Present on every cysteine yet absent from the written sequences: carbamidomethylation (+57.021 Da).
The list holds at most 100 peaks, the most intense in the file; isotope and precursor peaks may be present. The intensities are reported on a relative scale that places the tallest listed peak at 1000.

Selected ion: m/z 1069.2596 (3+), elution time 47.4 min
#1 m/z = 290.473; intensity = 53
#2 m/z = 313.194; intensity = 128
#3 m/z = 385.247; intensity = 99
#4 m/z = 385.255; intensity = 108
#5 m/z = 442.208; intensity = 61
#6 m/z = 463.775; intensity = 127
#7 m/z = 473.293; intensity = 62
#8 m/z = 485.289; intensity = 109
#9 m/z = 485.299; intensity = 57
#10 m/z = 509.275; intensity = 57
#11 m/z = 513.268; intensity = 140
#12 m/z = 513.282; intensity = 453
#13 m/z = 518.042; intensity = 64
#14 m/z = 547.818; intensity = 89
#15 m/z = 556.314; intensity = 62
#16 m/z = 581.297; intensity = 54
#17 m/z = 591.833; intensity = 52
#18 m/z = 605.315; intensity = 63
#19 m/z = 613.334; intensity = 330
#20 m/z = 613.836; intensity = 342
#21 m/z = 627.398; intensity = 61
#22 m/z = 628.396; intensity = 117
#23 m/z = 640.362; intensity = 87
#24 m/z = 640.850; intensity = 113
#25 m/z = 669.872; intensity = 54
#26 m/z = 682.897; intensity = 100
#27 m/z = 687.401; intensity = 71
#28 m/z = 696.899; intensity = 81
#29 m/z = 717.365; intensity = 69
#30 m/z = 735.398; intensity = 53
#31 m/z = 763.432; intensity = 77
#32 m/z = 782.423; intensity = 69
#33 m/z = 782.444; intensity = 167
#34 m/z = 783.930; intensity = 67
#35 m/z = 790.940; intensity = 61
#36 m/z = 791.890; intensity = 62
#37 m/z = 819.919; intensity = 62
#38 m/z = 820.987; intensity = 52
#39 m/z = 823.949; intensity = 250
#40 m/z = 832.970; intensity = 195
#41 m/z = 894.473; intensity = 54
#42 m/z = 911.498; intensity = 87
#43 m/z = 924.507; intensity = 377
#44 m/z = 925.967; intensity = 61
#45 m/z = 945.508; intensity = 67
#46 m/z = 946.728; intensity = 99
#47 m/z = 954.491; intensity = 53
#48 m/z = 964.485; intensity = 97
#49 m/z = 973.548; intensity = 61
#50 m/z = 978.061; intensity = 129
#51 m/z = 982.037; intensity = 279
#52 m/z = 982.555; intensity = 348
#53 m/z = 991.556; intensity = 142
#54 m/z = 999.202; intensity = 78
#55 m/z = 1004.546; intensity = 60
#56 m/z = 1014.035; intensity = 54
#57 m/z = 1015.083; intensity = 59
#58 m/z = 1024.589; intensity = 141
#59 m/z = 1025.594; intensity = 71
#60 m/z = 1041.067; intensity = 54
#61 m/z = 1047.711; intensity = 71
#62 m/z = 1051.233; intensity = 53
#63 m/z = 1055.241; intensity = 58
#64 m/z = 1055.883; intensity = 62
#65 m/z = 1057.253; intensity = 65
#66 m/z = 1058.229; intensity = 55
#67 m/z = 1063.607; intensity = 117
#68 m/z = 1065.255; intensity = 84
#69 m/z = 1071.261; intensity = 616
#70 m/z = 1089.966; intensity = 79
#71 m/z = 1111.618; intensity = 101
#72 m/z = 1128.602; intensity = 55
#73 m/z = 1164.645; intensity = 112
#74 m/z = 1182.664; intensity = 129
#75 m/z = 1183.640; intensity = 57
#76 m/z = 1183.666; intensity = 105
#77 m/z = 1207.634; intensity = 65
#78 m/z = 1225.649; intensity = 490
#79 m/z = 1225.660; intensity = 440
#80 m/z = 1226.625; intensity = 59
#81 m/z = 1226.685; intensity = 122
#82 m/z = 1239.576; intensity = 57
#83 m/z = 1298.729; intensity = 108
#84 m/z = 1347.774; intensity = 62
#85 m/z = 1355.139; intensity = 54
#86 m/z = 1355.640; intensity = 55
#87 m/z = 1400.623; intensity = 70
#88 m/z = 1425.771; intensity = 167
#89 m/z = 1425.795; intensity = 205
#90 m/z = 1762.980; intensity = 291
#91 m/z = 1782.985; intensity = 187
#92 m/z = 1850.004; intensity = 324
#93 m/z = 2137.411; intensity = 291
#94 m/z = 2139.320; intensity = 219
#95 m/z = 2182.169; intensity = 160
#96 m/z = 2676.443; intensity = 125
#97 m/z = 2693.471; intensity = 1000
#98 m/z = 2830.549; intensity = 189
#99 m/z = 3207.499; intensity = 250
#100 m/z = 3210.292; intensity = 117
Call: VLYHPTSIISAPITSTVSIPSDAVENKPLR, almost certain
Modifications: none
Chemical formula: C144H237N37O45
Calculated mass: 3204.7394 Da
Precursor mass error: +5.5 ppm
Cleavages seen: 18 of 29
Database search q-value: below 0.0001
Order taken from the database: V1-Y3, T6-I8, T14-S15, T16-V17, S21-D22, A23-V24, N26-K27, P28-R30
Fragment annotation:
385.25: IISA internal
385.26: y3
463.78: y8++
485.29: a4
513.28: b4
556.31: b10++
591.83: b11++
613.33: y11++
613.84: y11++ 13C
627.40: y5
640.36: b12++
669.87: y12++
696.90: b13++
790.94: b15++
911.50: b8
982.04: b19-H2O++
1024.59: b9
1025.59: b9 13C
1111.62: b10
1128.60: y10
1164.65: b11-H2O
1182.66: b11
1183.67: b11 13C
1207.63: y11-H2O
1225.65: y11
1225.66: b24++
1298.73: y25++
1425.77: y13
1762.98: b17-H2O
1850.00: b18-H2O
2182.17: y21
2676.44: y26-NH3
2693.47: y26
2830.55: y27

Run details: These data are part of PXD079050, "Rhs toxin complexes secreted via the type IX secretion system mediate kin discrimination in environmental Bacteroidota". The sample analysed here came from Chryseobacterium nematophagum. Conditions of this sample: material: culture supernatant (secreted proteins); genotype: wild type; time: overnight culture; extract: TCA precipitation. The sample was digested using trypsin. The instrument used was timsTOF HT.